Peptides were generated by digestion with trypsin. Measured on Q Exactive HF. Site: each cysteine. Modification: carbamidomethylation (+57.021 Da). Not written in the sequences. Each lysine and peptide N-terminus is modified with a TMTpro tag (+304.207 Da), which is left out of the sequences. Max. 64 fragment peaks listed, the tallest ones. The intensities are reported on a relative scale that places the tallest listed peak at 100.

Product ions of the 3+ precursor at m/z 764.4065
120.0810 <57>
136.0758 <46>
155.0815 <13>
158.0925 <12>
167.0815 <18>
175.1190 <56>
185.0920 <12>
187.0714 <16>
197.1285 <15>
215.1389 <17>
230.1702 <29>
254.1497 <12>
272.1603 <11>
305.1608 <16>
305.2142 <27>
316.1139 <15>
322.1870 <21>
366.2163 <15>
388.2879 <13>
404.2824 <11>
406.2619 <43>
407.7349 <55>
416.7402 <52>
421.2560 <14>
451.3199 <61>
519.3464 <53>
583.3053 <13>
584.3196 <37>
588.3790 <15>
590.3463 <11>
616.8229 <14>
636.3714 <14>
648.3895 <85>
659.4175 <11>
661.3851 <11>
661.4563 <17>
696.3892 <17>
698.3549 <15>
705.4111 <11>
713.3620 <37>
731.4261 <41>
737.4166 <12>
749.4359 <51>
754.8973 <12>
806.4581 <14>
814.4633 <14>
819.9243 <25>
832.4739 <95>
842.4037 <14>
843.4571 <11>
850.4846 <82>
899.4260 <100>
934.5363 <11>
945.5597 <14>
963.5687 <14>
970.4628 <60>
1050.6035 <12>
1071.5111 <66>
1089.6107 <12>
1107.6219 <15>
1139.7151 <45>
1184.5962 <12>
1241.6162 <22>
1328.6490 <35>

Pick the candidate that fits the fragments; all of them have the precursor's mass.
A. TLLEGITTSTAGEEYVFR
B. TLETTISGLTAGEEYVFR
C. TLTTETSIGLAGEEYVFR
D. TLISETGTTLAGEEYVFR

B, sequence TLETTISGLTAGEEYVFR.

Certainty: secure, 99%
Fragment ions: immonium F at 120.08, immonium Y at 136.08, y1-17 at 158.09, y1 at 175.12, internal-GE at 187.07, internal-TI-18 at 197.13, internal-TI at 215.14, internal-GLT-18 at 254.15, internal-GLT at 272.16, y2-17 at 305.16, tag ion at 305.21, internal-GEE at 316.11, y2 at 322.19, b1 at 406.26, y3 at 421.26, b2 at 519.35, y4 at 584.32, b3 at 648.39, y5 at 713.36, b4-18 at 731.43, b4 at 749.44, b5-18 at 832.47, y6 at 842.40, b5 at 850.48, y7 at 899.43, b6-18 at 945.56, b6 at 963.57, y8 at 970.46, b7 at 1050.60, y9 at 1071.51, b8-18 at 1089.61, b8 at 1107.62, y10 at 1184.60, y11 at 1241.62, y12 at 1328.65